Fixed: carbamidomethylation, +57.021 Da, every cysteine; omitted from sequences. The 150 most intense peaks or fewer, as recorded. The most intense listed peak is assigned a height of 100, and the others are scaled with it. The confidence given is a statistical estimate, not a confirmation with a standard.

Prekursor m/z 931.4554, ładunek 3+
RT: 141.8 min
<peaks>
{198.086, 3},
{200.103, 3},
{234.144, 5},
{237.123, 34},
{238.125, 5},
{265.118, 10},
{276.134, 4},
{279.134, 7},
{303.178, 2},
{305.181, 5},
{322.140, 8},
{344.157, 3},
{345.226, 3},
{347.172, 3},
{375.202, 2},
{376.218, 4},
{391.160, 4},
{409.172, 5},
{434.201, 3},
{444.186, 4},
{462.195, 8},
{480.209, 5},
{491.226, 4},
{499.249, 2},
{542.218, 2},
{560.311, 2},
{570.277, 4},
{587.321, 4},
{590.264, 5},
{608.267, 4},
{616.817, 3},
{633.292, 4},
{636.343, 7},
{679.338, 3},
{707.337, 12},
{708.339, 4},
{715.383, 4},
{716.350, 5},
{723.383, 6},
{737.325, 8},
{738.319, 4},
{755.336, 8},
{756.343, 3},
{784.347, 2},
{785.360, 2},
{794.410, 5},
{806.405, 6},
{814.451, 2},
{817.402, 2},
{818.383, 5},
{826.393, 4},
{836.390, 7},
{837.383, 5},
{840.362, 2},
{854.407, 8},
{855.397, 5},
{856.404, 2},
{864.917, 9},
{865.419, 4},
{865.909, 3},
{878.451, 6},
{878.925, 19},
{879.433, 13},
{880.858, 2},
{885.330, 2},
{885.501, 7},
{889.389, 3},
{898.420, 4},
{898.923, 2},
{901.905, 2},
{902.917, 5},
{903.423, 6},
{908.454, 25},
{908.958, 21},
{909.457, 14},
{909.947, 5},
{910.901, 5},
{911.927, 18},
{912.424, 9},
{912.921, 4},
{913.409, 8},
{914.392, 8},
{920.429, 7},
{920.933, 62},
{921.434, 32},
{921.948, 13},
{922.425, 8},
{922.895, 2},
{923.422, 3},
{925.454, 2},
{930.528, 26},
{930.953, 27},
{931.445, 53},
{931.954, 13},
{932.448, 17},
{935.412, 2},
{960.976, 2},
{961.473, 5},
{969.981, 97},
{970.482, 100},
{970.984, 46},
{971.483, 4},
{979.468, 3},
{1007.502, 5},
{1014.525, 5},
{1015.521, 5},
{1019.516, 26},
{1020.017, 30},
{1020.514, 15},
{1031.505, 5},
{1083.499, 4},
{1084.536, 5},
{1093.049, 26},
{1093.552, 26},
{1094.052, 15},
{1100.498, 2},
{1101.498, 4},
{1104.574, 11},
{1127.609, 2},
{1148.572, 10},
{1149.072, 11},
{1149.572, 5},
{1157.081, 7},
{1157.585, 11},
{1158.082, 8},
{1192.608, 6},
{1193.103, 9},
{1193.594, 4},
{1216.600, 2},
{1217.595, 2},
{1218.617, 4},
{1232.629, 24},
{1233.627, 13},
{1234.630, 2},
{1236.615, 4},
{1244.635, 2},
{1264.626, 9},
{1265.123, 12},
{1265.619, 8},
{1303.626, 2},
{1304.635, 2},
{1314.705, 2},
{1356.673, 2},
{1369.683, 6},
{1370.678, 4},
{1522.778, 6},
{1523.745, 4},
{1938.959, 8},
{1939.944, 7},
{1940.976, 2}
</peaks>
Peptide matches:
1) TYGSAQFVPITEEHPQVGQSPYAASK - 0.99
Formula: C125H186N32O41 | Precursor error: -0.3 ppm | Bonds covered: 14 of 25 | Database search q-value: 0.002 | Observed mass: 2791.344 Da | Stretches of unproven order: T1-Y2, P9-I10, T11-E13, P15-V17, G18-Y22, S25-K26
Peak identities:
200.103  int. AQ
234.144  y2+
237.123  a2+
238.125  a2+ isotope
265.118  b2+
276.134  int. QF
305.181  y3+
322.140  b3+
344.157  int. GSAQ
347.172  int. AQF
375.202  int. QFV
376.218  y4+
391.160  b4-H2O+
409.172  b4+
434.201  int. SAQF
462.195  b5-H2O+
480.209  b5+
570.277  int. PITEE
608.267  b6+
616.817  y12++
707.337  int. PITEEH
708.339  int. PITEEH isotope
737.325  b7-H2O+
755.336  b7+
756.343  b7+ isotope
836.390  b8-H2O+
837.383  b8-NH3+
854.407  b8+
864.917  y16++
865.419  y16++ isotope
908.454  y9+
909.457  y9+ isotope
925.454  precursor-H2O+++
960.976  y18-H2O++
961.473  y18-NH3++
969.981  y18++
970.482  y18++ isotope
970.984  y18++ 2nd isotope
971.483  y18++ 3rd isotope
1019.516  y19++
1020.017  y19++ isotope
1020.514  y19++ 2nd isotope
1084.536  y20-NH3++
1093.049  y20++
1093.552  y20++ isotope
1094.052  y20++ 2nd isotope
1148.572  b11-NH3+
1149.572  b11-NH3+ isotope
1157.081  y21++
1157.585  y21++ isotope
1158.082  y21++ 2nd isotope
1192.608  y22++
1193.103  y22++ isotope
1193.594  y22++ 2nd isotope
1232.629  y12+
1233.627  y12+ isotope
1234.630  y12+ 2nd isotope
1264.626  y24++
1265.123  y24++ isotope
1265.619  y24++ 2nd isotope
1369.683  y13+
1370.678  y13+ isotope
1938.959  y18+

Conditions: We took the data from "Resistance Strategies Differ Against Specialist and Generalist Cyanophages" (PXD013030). Recorded for this sample: organism: Synechococcus; treatment: cyanophage infection. Protein cleavage by trypsin. Fragmentation: HCD; instrument: Q Exactive.